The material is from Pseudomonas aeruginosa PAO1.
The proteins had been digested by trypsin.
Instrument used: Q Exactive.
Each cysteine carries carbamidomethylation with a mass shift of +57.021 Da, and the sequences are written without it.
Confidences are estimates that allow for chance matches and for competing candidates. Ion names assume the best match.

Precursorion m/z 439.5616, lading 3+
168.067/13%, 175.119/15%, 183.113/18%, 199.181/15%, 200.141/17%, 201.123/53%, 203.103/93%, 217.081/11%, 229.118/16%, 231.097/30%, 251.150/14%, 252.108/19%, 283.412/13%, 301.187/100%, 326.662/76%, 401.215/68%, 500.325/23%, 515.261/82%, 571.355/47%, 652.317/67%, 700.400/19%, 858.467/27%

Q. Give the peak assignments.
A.
301.187  y3 +PGK
500.325  y5 +AK
571.355  y6 +A
700.400  y7 +E
858.467  y9 +AS
231.097  b2 +TE
203.103  a2
200.141  internal-AK
201.123  internal-EV-28
217.081  internal-SE
229.118  internal-EV

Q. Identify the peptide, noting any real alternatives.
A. TEEVASEAAKPGK (confidence 0.99)

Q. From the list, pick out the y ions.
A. y3, y5, y6, y7 and y9.